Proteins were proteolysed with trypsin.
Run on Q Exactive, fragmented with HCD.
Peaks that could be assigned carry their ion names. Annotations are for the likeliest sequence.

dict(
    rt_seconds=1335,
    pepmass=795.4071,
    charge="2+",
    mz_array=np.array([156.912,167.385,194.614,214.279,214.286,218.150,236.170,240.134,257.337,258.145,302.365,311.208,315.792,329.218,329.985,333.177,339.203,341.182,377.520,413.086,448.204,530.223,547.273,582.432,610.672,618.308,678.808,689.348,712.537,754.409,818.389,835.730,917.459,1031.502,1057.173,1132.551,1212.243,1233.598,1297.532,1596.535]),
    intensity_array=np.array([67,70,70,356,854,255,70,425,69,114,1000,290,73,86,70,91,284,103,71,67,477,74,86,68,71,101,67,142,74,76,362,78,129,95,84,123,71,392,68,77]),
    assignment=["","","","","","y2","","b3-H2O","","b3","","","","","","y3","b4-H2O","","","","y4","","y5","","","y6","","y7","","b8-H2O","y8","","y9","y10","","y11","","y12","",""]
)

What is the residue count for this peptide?
It has 16 residues.

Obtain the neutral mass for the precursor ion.
With 1.00728 as the proton mass, (m/z − 1.00728) × 2 = 1588.800 Da.

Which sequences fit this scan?
VGTVTTNVEAAVN(+0.98)DAK
Chance of being right: 99%
Runners-up: n/a